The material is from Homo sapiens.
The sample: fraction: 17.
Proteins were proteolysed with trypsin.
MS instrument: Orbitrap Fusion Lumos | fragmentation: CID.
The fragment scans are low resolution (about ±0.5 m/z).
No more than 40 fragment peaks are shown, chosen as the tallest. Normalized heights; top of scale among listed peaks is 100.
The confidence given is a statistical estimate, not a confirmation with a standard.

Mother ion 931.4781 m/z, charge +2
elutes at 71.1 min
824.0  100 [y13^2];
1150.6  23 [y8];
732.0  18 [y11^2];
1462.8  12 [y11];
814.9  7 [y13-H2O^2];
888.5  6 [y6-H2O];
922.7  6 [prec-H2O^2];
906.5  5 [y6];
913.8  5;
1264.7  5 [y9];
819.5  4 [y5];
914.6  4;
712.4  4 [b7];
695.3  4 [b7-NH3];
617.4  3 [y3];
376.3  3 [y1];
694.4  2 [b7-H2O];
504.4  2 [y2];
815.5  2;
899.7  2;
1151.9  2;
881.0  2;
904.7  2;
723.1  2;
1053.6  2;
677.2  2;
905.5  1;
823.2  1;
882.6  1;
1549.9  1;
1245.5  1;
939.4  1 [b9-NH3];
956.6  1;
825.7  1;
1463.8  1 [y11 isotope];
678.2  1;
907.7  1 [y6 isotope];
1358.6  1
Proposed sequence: TNPSPTNPFSSDLQK[TMT6plex]
Match confidence: 0.99
Mods: a TMT 6/10/11-plex tag on K15; Elemental formula: C78[13C]4H129N20[15N]O28; Monoisotopic mass: 1860.9420 Da; Precursor error: -0.2 ppm; Cleavages seen: 9 of 14; Protein's organism: Homo sapiens